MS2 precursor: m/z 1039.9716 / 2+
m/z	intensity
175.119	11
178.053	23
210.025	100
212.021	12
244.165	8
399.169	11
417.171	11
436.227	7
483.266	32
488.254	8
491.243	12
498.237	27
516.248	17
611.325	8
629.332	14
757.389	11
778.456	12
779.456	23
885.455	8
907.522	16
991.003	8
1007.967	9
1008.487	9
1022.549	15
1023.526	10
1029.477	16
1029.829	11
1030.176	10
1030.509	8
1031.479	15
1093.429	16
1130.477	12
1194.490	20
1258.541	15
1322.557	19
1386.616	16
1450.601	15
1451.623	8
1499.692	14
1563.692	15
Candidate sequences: no peptide assigned
Measured neutral mass: 2077.929 Da

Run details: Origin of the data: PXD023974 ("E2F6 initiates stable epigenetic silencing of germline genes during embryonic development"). The sample under study is from Mus musculus. Conditions of this sample: strain: E14TG2a embryonic stem cells; material: nuclear extract; genotype: 3xHA-E2F6 expressing; treatment: anti-HA immunoprecipitation. The experiment used Q Exactive Plus as its mass spectrometer.